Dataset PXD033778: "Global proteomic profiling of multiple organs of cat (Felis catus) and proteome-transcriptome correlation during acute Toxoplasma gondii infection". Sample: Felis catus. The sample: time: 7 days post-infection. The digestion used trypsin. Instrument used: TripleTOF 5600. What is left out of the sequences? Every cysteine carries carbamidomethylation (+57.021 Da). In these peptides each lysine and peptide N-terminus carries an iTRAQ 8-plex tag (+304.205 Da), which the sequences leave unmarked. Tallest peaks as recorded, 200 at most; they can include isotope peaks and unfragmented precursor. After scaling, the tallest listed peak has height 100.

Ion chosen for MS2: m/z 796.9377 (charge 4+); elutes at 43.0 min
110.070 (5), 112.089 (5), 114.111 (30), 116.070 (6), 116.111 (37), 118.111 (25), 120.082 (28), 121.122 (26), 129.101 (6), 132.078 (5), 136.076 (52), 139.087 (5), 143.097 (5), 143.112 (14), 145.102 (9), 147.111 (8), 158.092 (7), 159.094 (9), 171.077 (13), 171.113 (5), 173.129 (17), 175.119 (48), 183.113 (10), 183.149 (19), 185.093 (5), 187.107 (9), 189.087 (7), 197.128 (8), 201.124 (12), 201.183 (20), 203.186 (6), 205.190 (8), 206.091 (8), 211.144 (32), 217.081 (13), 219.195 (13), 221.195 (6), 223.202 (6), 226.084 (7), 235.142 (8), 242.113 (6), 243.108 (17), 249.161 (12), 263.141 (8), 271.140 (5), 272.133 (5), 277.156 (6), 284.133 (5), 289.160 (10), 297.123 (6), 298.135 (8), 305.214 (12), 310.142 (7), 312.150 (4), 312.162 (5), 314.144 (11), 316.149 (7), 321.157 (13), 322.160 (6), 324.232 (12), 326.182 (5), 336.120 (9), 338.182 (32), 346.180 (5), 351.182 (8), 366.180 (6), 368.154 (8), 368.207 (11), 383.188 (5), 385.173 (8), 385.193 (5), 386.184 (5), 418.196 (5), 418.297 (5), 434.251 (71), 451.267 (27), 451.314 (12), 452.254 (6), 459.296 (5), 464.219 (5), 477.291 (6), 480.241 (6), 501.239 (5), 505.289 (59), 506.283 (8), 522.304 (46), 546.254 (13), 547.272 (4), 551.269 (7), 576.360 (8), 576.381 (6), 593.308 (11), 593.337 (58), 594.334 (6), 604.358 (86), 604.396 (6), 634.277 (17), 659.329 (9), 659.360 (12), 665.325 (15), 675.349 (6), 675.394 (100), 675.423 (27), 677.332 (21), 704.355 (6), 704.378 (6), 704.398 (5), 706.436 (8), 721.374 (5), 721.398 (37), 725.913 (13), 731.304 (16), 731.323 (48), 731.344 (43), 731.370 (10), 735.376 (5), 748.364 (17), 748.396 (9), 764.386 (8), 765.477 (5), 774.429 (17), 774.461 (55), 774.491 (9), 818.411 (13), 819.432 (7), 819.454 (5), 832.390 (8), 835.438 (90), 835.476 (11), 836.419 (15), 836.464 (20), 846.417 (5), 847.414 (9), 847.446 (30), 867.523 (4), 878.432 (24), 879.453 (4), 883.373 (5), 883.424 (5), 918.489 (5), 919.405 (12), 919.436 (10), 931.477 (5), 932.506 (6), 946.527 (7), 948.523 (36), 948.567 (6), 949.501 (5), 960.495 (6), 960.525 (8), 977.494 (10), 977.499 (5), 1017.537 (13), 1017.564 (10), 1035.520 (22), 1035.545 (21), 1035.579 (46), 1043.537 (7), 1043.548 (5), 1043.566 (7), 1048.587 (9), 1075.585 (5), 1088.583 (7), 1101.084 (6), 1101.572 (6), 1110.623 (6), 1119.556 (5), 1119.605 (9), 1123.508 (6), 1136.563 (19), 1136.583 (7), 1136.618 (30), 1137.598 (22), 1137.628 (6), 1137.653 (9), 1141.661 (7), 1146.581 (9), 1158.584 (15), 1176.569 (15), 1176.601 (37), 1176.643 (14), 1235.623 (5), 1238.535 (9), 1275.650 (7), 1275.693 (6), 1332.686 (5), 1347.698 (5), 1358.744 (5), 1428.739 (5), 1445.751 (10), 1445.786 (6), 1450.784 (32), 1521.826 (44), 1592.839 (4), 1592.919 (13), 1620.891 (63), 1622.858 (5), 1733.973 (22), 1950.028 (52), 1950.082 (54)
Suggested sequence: EAVAVPNRPPDAVLTDVTSLNQAALYR (99%)
Modifications: only the fixed ones | Monoisotopic mass: 3183.7195 Da | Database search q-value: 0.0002 | From protein: Hydroxysteroid 17-beta dehydrogenase 4 (HSD17B4, A0ABI7YI61) | Residues: 509-535 | Protein's organism: Felis catus | Measured neutral mass: 3183.722 Da | Residues the ladder does not order: P6-R8, P9-D11, T15-D16
Annotation:
ion	m/z
y1	175.119
y2	338.182
y3	451.267
y4	522.304
y5	593.337
y6	721.398
y7	835.438
y8	948.523
y9	1035.545
y10	1136.618
b1	434.251
b2	505.289
b3	604.358
b4	675.394
b5	774.461
b8	1141.661
b11	1450.784
b12	1521.826
b13	1620.891
b14	1733.973
b16	1950.082
b18++	1075.585
y1-NH3	158.092
y2-NH3	321.157
y6-NH3	704.378
y7-NH3	818.411
y8-NH3	931.477
y9-H2O	1017.537
y10-NH3	1119.556
y12-H2O	1332.686
b24-H2O++	1358.744
a2	477.291
a3	576.360
int TS-H2O	171.077
int AV	171.113
int VT-CO	173.129
int VT-H2O	183.113
int TS	189.087
int VP	197.128
int VT	201.124
int TD	217.081
int NQ	243.108
int LY-CO	249.161
int QAA	271.140
int LY	277.156
int NQA	314.144
int TDV	316.149
int PDAV	383.188
int PPDAV	480.241
int PNRPPD	677.332
Y immonium	136.076
whole tag	305.214
reporter ion	114.111
reporter ion	116.111
reporter ion	118.111
reporter ion	121.122
y2-NH3 isotope	322.160
y10 isotope	1137.628